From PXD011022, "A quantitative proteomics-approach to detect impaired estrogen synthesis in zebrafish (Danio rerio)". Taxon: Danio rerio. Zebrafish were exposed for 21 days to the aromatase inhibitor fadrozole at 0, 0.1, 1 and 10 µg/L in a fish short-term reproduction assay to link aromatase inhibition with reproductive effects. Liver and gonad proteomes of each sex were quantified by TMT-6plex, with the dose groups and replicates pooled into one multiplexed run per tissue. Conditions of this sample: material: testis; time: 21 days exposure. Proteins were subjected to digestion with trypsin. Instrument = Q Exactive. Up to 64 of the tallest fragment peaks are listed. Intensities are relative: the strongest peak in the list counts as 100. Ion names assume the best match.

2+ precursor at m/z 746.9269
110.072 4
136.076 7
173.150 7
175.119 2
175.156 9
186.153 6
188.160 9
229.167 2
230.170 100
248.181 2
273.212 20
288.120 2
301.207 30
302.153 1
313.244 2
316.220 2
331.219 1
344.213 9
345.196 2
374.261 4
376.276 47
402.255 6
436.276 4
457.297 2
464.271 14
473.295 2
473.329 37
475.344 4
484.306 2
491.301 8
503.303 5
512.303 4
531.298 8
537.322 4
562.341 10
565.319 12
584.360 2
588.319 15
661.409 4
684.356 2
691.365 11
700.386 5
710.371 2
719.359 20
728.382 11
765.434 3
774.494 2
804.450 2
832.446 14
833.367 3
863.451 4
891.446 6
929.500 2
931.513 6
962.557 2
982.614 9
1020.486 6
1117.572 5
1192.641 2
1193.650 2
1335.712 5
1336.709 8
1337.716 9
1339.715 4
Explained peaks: 376.28 y(1), 491.30 y(2), 562.34 y(3), 661.41 y(4), 774.49 y(5), 962.56 y(7), 1192.64 y(9), 301.21 b(1), 402.26 b(2), 531.30 b(3), 588.32 b(4), 719.36 b(5), 832.45 b(6), 931.51 b(7), 1117.57 b(9), 473.30 y(2)-H2O, 273.21 a(1), 374.26 a(2), 503.30 a(3), 691.37 a(5), 804.45 a(6), 288.12 int. TEG, 302.15 int. GMI, 230.17 cleaved tag, 1193.65 y(9)+i
Match: [TMT6plex]-ATEGMIVADK[TMT6plex] [very likely]
Formula: C59[13C]8H115N13[15N]2O20S
Error: +1.3 ppm
Taxon: Danio rerio
Observed mass: 1491.839 Da
Stretches of unproven order: none